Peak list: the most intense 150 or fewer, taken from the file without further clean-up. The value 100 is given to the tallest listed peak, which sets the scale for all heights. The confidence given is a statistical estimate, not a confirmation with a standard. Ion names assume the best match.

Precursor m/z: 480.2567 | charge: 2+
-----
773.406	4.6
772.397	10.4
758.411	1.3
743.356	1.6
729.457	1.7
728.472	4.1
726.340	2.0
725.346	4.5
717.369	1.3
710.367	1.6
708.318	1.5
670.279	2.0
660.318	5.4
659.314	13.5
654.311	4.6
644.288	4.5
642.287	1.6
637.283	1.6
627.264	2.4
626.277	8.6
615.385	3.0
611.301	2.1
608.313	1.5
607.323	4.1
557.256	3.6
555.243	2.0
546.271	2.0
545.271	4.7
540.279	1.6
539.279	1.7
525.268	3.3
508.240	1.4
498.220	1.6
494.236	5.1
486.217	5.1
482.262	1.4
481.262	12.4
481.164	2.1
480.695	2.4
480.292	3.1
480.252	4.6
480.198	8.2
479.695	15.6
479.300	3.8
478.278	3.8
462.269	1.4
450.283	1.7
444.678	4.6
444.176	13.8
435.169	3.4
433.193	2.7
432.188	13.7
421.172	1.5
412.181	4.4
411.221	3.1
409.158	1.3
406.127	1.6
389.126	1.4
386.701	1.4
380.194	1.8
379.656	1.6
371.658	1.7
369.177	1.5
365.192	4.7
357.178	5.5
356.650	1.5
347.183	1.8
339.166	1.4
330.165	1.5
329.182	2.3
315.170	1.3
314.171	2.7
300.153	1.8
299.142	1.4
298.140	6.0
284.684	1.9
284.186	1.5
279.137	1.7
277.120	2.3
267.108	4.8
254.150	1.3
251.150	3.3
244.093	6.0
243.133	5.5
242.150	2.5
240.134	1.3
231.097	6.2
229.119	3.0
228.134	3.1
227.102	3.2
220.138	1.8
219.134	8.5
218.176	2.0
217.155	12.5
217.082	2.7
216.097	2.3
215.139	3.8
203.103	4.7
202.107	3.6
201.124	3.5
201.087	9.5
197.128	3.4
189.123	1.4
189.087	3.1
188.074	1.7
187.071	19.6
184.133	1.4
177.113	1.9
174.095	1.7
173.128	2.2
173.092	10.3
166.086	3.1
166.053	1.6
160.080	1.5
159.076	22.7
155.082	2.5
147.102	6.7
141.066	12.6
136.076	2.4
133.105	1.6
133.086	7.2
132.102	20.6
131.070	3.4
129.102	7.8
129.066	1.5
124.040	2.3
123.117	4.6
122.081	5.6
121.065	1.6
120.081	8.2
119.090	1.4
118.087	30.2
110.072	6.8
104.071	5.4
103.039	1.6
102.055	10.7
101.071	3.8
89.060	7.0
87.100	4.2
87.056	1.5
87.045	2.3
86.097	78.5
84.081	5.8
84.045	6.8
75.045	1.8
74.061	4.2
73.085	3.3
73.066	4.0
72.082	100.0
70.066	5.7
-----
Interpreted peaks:
- immonium V, 72.082
- immonium L/I, 86.097
- y1+, 118.087
- y2+, 217.155
- immonium E, 102.055
- b6-H2O+, 626.277
- immonium E-H2O, 84.045
- b2+, 244.093
- b3+, 357.178
- b4+, 486.217
- parent++, 480.252
- b7-H2O+, 725.346
- b6+, 644.288
- immonium L/I isotope, 87.100
- b5+, 557.256
- immonium V isotope, 73.085
- internal LEA, 314.171
- b6-NH3+, 627.264
- a2+, 216.097
- a3+, 329.182
- b7+, 743.356
- a1+, 87.056
- b3-H2O+, 339.166
- y1+ isotope, 119.090
Best hit: NELEASVVV 99%
Error: +1.8 ppm
Matched intensity: 37%
From protein: MAP kinase-interacting serine/threonine-protein kinase 2 (MKNK2, Q9HBH9)
Residues: 178-186
Species: Homo sapiens

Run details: The sample derives from Homo sapiens. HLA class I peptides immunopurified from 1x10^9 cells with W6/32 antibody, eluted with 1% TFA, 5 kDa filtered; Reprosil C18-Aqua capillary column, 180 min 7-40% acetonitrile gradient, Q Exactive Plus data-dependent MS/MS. Sample conditions: strain: HMy2.C1R transfected with HLA-B*40:02; material: B lymphoblastoid cells; extract: HLA class I-bound peptides (W6/32 immunoaffinity, acid elution). Protease treatment was omitted before the peptides were measured. The fragmentation method was HCD.